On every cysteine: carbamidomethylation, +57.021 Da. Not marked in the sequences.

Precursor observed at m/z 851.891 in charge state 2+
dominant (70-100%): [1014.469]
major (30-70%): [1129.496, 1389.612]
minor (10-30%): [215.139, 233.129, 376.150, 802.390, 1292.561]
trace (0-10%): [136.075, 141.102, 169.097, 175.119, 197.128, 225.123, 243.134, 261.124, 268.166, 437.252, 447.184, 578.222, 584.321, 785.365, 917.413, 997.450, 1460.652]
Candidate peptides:
* ELAPYDPDW(diox)FYVR [90%]
Molecular formula: C81H107N17O24; Calculated mass: 1701.7675 Da; Matched intensity: 98%; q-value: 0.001; Precursor neutral mass: 1701.767 Da; Order not fixed by the main ion series: E1-L2, Y11-V12
Fragment ions: 1014.47 (y7), 1389.61 (y10), 1129.50 (y8), 1292.56 (y9), 376.15 (internal PYD), 215.14 (a2), 233.13 (internal PY-28), 802.39 (y5), 243.13 (b2), 785.37 (y5-17), 1460.65 (y11), 261.12 (internal PY), 175.12 (y1), 917.41 (y6), 225.12 (b2-18), 169.10 (internal AP), 997.45 (y7-17), 136.08 (imm. Y), 578.22 (internal PDW(diox)F), 141.10 (internal AP-28), 437.25 (y3), 584.32 (y4)

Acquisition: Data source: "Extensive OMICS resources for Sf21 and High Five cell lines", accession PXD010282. Species listed for the study: Spodoptera frugiperda and Trichoplusia ni. Conditions of this sample: strain: High Five; material: cells; extract: tryptic peptides, high pH reversed-phase prefractionated; method: MaxQuant Andromeda peak list, HCD FTMS. Proteins were proteolysed with trypsin. Where isotope peaks gave a fragment's charge, it was converted to its singly charged m/z.